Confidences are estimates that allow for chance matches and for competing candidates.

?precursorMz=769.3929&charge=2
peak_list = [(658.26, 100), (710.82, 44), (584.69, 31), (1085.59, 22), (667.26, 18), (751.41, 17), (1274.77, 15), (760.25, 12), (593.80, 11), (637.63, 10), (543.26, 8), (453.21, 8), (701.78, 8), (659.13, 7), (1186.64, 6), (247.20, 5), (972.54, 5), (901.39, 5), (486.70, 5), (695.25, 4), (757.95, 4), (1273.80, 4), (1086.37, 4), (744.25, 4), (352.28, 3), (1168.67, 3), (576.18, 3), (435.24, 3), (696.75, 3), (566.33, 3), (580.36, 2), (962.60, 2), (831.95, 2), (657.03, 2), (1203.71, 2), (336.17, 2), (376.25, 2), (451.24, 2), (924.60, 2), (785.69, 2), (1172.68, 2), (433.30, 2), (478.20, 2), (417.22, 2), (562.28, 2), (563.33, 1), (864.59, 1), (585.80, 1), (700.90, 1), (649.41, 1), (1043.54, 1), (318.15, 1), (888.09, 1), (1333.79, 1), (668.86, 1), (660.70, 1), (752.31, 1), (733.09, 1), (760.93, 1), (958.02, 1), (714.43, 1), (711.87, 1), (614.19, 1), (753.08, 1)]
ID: [TMT6plex]-EGC[Carbamidomethyl]PVEAITFSV
Probability correct: 0.99
Monoisotopic mass: 1536.7697 Da
Share of listed intensity explained: 21%
From protein: Flavin reductase (PAPYR_4552, A0ABQ8UP58)
Protein positions: 331-342
Organism: Paratrimastix pyriformis
Measured neutral mass: 1536.771 Da
Order not shown by the fragments: E1-C3, P4-E6, F10-V12
Peak labels: 352.28 is y3, 435.24 is y4-H2O, 453.21 is y4, 566.33 is y5, 576.18 is b3, 637.63 is y6, 744.25 is a5, 760.25 is prec-H2O²⁺, 901.39 is b6, 962.60 is y9, 972.54 is b7, 1085.59 is b8, 1168.67 is b9-H2O, 1186.64 is b9

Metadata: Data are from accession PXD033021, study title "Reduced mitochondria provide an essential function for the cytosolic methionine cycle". The sample analysed here came from Paratrimastix pyriformis. The sample: material: cells; tmt channels: differential centrifugation subcellular fractions (LOPIT). The digestion used trypsin. Data were collected with CID fragmentation on Orbitrap Fusion. Fragment tolerance: 0.5 m/z.